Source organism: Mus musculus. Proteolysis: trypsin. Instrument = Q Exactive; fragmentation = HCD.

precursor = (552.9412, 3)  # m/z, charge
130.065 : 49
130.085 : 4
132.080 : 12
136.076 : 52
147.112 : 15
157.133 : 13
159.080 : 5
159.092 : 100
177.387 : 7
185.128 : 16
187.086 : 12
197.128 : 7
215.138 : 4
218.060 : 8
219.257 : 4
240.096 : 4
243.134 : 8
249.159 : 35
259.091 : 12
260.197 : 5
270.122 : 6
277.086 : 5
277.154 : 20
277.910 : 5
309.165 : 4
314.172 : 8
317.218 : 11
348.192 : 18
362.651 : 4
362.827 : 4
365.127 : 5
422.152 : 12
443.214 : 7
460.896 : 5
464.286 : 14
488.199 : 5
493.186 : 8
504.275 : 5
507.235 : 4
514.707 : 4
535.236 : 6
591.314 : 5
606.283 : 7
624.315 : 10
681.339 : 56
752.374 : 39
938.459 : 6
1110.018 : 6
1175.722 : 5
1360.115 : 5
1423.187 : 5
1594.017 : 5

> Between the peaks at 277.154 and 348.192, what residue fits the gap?
The residue mass of alanine (A) is 71.037, which matches the gap of 71.038.

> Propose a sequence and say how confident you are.
YIALEEWAGC[Carbamidomethyl]FGIK (almost certain)

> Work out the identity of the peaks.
[(130.085, "y1-NH3"), (136.076, "immonium Y"), (147.112, "y1"), (157.133, "int(IA-CO)"), (159.092, "immonium W"), (185.128, "int(IA)"), (215.138, "int(LE-CO)"), (218.060, "int(GC[Carbamidomethyl])"), (243.134, "int(LE)"), (249.159, "a2"), (259.091, "int(EE)"), (260.197, "y2"), (277.154, "b2"), (314.172, "int(ALE)"), (317.218, "y3"), (348.192, "b3"), (365.127, "int(GC[Carbamidomethyl]F)"), (422.152, "int(GC[Carbamidomethyl]FG)"), (443.214, "int(ALEE)"), (464.286, "y4"), (624.315, "y5"), (681.339, "y6"), (752.374, "y7"), (938.459, "y8")]